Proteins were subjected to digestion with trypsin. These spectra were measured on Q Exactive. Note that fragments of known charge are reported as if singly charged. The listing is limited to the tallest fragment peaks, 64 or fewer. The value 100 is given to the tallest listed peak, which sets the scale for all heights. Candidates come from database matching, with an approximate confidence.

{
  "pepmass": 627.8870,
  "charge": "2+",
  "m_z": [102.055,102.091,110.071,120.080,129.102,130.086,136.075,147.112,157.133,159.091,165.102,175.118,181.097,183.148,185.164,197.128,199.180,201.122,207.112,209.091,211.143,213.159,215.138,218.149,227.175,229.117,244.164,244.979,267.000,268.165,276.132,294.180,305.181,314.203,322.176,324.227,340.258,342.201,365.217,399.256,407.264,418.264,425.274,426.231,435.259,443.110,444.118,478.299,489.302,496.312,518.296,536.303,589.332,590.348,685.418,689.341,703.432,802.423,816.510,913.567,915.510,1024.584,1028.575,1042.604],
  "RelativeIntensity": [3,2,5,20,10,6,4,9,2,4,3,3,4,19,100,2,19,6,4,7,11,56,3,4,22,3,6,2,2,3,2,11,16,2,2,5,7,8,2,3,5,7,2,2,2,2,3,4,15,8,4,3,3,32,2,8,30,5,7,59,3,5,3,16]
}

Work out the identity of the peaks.
147.112 = y1 | 218.149 = y2 | 305.181 = y3 | 418.264 = y4 | 489.302 = y5 | 590.348 = y6 | 703.432 = y7 | 816.510 = y8 | 913.567 = y9 | 1042.604 = y10 | 213.159 = b2 | 342.201 = b3 | 129.102 = y1-18 | 130.086 = y1-17 | 201.122 = y2-17 | 685.418 = y7-18 | 185.164 = a2 | 314.203 = a3 | 183.148 = internal PI-28 | 197.128 = internal LT-18 | 199.180 = internal IL-28 | 211.143 = internal PI | 215.138 = internal LT | 227.175 = internal IL | 229.117 = internal VE | 324.227 = internal PIL | 399.256 = internal ILTA | 425.274 = internal PILT | 496.312 = internal PILTA | 102.055 = E immonium

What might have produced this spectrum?
LVEPILTAISAK (99%)

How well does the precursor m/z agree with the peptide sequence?
Theoretical m/z 627.8870; mass error 0.0 ppm.

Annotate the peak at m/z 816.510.
What appears at m/z 816.510 is y8, namely the last 8 residues (ILTAISAK), charge 1+.

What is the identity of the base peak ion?
Peak m/z 185.164 -> a2: the first 2 residues (LV), charge 1+, minus CO.